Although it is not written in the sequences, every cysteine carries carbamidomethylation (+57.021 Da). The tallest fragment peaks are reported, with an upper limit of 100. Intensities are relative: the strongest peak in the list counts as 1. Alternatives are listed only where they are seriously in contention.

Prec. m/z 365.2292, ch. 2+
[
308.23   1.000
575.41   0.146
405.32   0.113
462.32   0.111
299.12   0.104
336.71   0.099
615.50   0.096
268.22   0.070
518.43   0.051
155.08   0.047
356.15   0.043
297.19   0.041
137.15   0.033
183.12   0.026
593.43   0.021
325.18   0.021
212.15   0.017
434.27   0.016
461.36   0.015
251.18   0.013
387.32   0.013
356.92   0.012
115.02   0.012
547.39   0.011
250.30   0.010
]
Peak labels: 137.15 y_1-H2O, 155.08 y_1, 212.15 b_3, 268.22 y_2, 297.19 a_4, 308.23 y_5²⁺, 325.18 b_4, 336.71 y_6²⁺, 387.32 y_3-H2O, 405.32 y_3, 462.32 b_5, 518.43 y_4, 575.41 b_6, 615.50 y_5
Peptide call: GGPIHLK(+8.01)
Estimated probability: 99%
PTMs: a heavy SILAC label on K7
Molecular formula: C27[13C]6H56N8[15N]2O8
Calculated monoisotopic mass: 728.4425 Da
Intensity explained: 87%
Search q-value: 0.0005
From protein: Thiol peroxidase (tpx, P66954)
Species: Staphylococcus aureus

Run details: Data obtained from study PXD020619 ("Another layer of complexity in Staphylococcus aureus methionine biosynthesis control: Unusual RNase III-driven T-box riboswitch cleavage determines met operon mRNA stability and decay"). Species: Staphylococcus aureus subsp. aureus str. Newman. Enzyme: trypsin. Fragmentation technique: CID. Expect fragment mass errors of up to 0.5 m/z.